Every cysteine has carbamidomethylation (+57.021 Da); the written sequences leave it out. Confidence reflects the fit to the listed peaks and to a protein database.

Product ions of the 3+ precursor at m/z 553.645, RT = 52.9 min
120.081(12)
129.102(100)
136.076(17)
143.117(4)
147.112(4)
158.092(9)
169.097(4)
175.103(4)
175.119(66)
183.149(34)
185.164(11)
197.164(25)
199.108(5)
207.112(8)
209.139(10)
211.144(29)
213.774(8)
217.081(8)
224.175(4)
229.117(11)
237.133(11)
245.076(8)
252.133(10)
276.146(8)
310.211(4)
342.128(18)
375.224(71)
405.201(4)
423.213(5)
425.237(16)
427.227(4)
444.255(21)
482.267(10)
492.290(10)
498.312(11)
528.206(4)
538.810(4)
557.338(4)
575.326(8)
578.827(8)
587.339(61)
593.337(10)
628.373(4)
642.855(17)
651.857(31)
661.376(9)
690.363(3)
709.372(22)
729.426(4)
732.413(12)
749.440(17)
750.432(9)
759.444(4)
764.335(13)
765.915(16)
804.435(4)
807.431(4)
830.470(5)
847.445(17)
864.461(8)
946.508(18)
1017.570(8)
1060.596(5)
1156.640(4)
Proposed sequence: KIDEPLVDAYLARR
Probability correct: 99%
Mods: none | Calculated monoisotopic mass: 1657.9152 Da | Cleavages seen: 9 of 13 | Measured neutral mass: 1657.913 Da
Matched peaks:
immonium Y 136.076
y1-17 158.092
y1 175.119
internal PL-28 183.149
internal PL 211.144
internal DE-28 217.081
b2-18 224.175
internal ID 229.117
internal DE 245.076
internal PLV 310.211
internal DEP 342.128
y6(2+) 375.224
internal PLVD 425.237
y8(2+) 482.267
y4-17 498.312
y9(2+) 538.810
y10-17(2+) 578.827
y10(2+) 587.339
y11-18(2+) 642.855
y11(2+) 651.857
y5-17 661.376
y12(2+) 709.372
y6-17 732.413
y6 749.440
y13(2+) 765.915
y7-17 847.445
y7 864.461
y8-17 946.508
y10-17 1156.640

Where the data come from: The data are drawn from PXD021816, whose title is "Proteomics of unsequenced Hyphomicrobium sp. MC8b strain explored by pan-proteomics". Species of origin: Hyphomicrobium sp. MC8b. Conditions of this sample: strain: MC8b; material: cells; medium: mineral minimal medium; time: exponential phase; genome: PRJEB40967. Proteolysis: trypsin. Data were collected on Q Exactive HF.